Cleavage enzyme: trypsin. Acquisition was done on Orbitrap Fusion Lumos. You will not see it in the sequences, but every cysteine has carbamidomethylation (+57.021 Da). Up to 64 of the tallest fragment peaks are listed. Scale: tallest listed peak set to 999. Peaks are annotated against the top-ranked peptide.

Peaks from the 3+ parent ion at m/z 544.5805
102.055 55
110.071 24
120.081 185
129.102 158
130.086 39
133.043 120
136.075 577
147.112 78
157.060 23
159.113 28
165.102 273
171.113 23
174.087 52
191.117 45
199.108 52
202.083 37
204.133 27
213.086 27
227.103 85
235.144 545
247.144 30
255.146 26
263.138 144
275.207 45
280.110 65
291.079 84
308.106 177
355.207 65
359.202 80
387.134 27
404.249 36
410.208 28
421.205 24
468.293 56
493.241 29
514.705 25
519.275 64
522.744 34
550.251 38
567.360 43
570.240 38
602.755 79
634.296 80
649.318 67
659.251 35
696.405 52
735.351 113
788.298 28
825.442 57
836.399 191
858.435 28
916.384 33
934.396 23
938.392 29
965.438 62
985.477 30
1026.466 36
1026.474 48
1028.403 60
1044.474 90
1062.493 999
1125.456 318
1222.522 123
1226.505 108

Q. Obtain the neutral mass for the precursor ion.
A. 1630.720 Da, obtained as 3 × (m/z − 1.00728).

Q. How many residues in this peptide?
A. 13 residues.

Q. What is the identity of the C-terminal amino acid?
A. Lysine (K)

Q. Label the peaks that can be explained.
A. 147.112 (y(1)) | 275.207 (y(2)) | 404.249 (y(3)) | 519.275 (y(4)) | 634.296 (y(5)) | 735.351 (y(6)) | 836.399 (y(7)) | 965.438 (y(8)) | 1062.493 (y(9)) | 1222.522 (y(10)) | 263.138 (b(2)) | 410.208 (b(3)) | 570.240 (b(4)) | 129.102 (y(1)-18) | 130.086 (y(1)-17) | 1044.474 (y(9)-18) | 522.744 (y(9)-18^2) | 602.755 (y(10)-18^2) | 235.144 (a(2)) | 199.108 (int(PE-28)) | 227.103 (int(PE)) | 247.144 (int(VF)) | 280.110 (int(FC-28)) | 308.106 (int(FC)) | 387.134 (int(CPE)) | 659.251 (int(PETTDD)) | 102.055 (Imm-E) | 120.081 (Imm-F) | 133.043 (Imm-C(cam)) | 136.075 (Imm-Y)

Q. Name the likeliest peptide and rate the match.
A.
1. YVFCPETTDDEKK - 0.99

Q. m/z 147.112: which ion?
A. Ion: y(1). m/z: 147.112. Corresponds to the last residue (K), charge 1+.

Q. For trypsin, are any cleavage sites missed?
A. Number missed: 1, directly after K12.